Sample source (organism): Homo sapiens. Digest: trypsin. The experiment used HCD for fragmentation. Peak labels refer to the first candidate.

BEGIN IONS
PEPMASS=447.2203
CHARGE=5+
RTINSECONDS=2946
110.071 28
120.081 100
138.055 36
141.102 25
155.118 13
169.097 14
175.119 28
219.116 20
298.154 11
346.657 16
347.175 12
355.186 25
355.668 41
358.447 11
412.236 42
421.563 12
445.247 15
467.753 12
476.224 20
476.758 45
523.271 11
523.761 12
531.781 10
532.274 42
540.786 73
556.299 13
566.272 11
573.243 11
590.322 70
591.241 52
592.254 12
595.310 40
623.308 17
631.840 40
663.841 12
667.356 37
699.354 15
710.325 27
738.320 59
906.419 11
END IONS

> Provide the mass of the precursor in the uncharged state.
It is 2231.065 Da, since (m/z − 1.00728) × 5 gives that value.

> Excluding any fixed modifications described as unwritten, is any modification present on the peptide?
Yes, the peptide bears oxidation on M9.

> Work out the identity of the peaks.
175.119: y1, 412.236: y7++, 476.758: y8++, 540.786: y9++, 590.322: y10++, 663.841: y11++, 699.354: y12++, 476.224: b4, 591.241: b5, 738.320: b6, 906.419: b8, 556.299: y5-NH3, 347.175: y6-NH3++, 467.753: y8-H2O++, 531.781: y9-H2O++, 532.274: y9-NH3++, 631.840: y11-CH4SO++, 667.356: y12-CH4SO++, 573.243: b5-H2O, 710.325: a6, 141.102: int. PA-CO, 169.097: int. PA, 566.272: int. FRDF, 110.071: imm H, 120.081: imm F

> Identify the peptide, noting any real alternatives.
1) DGFRDFPAM(+15.99)VQELHQGGRR (very strong, 99%)

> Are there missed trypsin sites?
Yes, 2: after R4 and R18.

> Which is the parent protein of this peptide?
Lysosomal alpha-glucosidase (GAA, P10253), residues 419 to 437.

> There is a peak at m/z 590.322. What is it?
Peak at m/z 590.322, assigned y10++: the last 10 residues (VQELHQGGRR), charge 2+.

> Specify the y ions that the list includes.
y1, y7, y8, y9, y10, y11 and y12.